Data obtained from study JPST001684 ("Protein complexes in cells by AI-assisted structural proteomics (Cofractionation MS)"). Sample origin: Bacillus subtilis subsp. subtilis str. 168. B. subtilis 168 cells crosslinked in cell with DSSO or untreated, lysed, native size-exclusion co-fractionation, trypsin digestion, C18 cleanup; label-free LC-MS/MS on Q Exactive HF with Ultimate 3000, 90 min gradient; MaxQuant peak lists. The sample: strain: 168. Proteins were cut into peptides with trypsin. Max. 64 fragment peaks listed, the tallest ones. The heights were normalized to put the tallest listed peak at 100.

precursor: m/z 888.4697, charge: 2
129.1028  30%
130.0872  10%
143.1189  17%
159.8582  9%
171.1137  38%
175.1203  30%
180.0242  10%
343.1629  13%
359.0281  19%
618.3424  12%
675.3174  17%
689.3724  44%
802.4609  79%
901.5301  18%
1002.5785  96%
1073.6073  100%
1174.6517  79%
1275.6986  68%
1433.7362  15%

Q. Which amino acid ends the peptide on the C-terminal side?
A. Arginine, i.e. R.

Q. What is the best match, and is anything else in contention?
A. VAGDGTTTATVLAQAMIR - 99%

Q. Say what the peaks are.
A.
175.12  y(1) +R
618.34  y(5)
689.37  y(6) +A
802.46  y(7) +L
901.53  y(8) +V
1002.58  y(9) +T
1073.61  y(10) +A
1174.65  y(11) +T
1275.70  y(12) +T
171.11  b(2) +VA
343.16  b(4) +GD
143.12  a(2)

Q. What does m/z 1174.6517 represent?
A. m/z 1174.6517 represents y(11), namely the last 11 residues (TATVLAQAMIR), charge 1+.

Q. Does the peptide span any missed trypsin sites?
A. No, none.

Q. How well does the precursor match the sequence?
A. Calculated m/z 888.4696 implies an error of +0.1 ppm.

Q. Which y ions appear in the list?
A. y1, y5, y6, y7, y8, y9, y10, y11 and y12.